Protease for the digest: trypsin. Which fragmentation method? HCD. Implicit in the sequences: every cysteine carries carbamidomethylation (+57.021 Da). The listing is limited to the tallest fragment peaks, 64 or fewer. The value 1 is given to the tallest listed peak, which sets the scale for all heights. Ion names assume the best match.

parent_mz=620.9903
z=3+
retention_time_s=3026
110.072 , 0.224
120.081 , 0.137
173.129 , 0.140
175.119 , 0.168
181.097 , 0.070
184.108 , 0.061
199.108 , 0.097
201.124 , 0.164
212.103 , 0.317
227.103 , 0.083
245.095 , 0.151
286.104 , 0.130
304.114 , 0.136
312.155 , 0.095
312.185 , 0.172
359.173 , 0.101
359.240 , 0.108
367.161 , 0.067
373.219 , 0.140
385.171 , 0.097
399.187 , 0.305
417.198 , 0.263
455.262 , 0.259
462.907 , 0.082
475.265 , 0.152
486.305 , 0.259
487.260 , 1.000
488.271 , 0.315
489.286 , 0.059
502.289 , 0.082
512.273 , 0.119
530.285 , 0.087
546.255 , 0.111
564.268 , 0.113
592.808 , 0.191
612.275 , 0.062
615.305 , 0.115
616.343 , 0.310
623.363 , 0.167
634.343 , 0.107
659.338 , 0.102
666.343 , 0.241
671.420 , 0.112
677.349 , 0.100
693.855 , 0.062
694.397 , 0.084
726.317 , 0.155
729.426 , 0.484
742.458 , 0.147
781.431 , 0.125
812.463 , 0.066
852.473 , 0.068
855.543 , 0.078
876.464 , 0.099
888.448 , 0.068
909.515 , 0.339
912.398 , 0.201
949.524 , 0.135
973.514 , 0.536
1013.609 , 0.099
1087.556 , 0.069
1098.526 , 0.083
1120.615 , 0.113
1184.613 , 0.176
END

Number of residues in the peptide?
It has 16 residues.

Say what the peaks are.
175.119 y(1) +R | 359.240 y(3) +AI | 616.343 y(5) +QE | 729.426 y(6) +L | 876.464 y(7) +M(+15.99) | 973.514 y(8) +P | 487.260 y(8)^2 | 1087.556 y(9) +N | 1184.613 y(10) +P | 592.808 y(10)^2 | 666.343 y(11)^2 +F | 201.124 b(2) +IS | 417.198 b(4) +DT | 530.285 b(5) +I | 677.349 b(6) +F | 888.448 b(8) +PN | 812.463 y(7)-CH4SO | 909.515 y(8)-CH4SO | 455.262 y(8)-CH4SO^2 | 1120.615 y(10)-CH4SO | 634.343 y(11)-CH4SO^2 | 399.187 b(4)-H2O | 512.273 b(5)-H2O | 659.338 b(6)-H2O | 173.129 a(2) | 502.289 a(5) | 184.108 int(PN-CO) | 212.103 int(PN) | 245.095 int(PM(+15.99)) | 286.104 int(SDT-H2O) | 304.114 int(SDT) | 359.173 int(FPN) | 120.081 immonium F

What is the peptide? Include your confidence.
ISDTIFPNPM(+15.99)LQEAIR
Confidence: 99%

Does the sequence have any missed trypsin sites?
No missed cleavages.

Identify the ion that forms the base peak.
m/z 487.260, ion y(8)^2, the last 8 residues (PMLQEAIR), charge 2+.

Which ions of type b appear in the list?
b2, b4, b5, b6 and b8.

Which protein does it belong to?
Baculoviral IAP repeat-containing protein 8 (BIRC8, Q96P09), residues 105 to 120.